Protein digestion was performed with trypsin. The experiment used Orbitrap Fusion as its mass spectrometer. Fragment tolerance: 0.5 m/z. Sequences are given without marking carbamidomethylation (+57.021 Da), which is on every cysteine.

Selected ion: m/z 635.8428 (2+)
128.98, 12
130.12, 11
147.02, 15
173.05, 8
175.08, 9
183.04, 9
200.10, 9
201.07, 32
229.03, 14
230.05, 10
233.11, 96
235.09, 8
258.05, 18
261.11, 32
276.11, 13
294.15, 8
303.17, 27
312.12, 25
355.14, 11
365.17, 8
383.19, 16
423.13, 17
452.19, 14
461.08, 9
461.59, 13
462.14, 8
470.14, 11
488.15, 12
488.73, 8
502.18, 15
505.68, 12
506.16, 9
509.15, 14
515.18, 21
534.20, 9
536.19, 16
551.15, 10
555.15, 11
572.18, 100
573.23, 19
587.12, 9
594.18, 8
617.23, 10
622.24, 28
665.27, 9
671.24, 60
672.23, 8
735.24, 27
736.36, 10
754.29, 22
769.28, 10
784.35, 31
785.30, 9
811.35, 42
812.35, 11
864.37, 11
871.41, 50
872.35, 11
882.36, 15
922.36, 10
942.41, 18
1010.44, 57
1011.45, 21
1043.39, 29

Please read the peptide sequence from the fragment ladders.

The neutral mass calculated from the precursor m/z 635.8428 and charge 2+ is 1269.671 Da.

With water plus a proton (19.018) as the starting point, the y ladder from the C-terminus reads:
y1 147.02: +128.00 = K/Q
y2 276.11: +129.09 = E
y4 502.18: +226.07 = possibly E + P, or L/I + L/I
y5 617.23: +115.05 = D
y6 754.29: +137.06 = H
y7 811.35: +57.06 = G
y9 1010.44: +199.09 = possibly A + K/Q
From the last y ion up to MH+: 260.24 = possibly E + M, or F + L/I, or L/I + M(+15.99), or P + Y

In the b series, reading runs from the N-terminus and begins at a proton (1.007):
b2 261.11: +260.10 = possibly E + M, or F + L/I, or L/I + M(+15.99), or P + Y
b? 769.28: +508.17 = an open gap
b? 882.36: +113.08 = L/I
From: last b ion; to: whole peptide (MH+ - H2O); difference: 370.31 = an open gap

Given the precursor mass, the b ion at 882.36 and the y ion at 276.11 break bonds that are 113.22 apart: L/I

These singly charged ions give only part of the sequence: <gap 260.10><gap 199.09>GHDLLE(K/Q). I and L are not distinguished.

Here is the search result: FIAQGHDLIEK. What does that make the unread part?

FI accounts for the 260.10 gap (calc. 260.152).
AQ accounts for the 199.09 gap (calc. 199.096).
Peptide mass: 1269.672 Da (calculated).

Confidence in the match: 99%
Ions assigned:
* 128.98 = y1-H2O
* 147.02 = y1
* 233.11 = a2
* 258.05 = y2-H2O
* 261.11 = b2
* 276.11 = y2
* 470.14 = y8++
* 502.18 = y4
* 505.68 = y9++
* 617.23 = y5
* 754.29 = y6
* 769.28 = b7
* 811.35 = y7
* 812.35 = y7 iso1
* 864.37 = b8-H2O
* 882.36 = b8
* 922.36 = y8-NH3
* 1010.44 = y9
* 1011.45 = y9 iso1